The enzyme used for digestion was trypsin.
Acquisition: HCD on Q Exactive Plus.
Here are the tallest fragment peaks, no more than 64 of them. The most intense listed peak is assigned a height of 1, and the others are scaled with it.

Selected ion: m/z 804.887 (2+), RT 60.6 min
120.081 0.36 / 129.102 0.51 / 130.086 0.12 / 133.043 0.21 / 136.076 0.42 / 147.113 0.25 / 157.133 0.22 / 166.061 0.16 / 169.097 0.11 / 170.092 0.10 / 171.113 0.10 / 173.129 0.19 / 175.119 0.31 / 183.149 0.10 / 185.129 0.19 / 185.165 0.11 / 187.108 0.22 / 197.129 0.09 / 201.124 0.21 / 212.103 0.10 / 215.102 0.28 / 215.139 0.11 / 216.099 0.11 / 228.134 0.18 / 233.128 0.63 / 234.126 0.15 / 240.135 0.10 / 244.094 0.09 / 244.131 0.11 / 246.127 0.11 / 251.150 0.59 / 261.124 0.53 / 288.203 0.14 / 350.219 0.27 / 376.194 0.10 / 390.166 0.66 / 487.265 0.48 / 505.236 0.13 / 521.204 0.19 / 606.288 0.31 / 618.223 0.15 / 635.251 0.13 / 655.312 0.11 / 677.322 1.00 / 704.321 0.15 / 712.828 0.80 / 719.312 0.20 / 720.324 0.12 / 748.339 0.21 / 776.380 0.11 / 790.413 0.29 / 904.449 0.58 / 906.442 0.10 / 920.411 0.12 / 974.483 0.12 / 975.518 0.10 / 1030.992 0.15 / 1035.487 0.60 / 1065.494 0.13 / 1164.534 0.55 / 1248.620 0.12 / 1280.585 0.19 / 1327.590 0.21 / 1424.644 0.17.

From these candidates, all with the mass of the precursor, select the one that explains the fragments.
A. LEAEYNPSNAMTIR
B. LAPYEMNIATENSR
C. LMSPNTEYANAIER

Choice B (LAPYEMNIATENSR). Matching the b and y ions to the spectrum gives 5 for A, 13 for B and 2 for C.

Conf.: 0.99
Ion assignments: y(6) = 677.322; y(12)(2+) = 712.828; int PYE = 390.166; y(9) = 1035.487; y(8) = 904.449; y(10) = 1164.534; imm Y = 136.076; y(1) = 175.119; y(5) = 606.288; y(7) = 790.413; a(2) = 157.133; y(11) = 1327.590; int PYEMNI = 748.339; int PYEM = 521.204; b(2) = 185.129; y(12) = 1424.644; y(12)-NH3(2+) = 704.321; int PYEMN = 635.251; y(4) = 505.236; y(3) = 376.194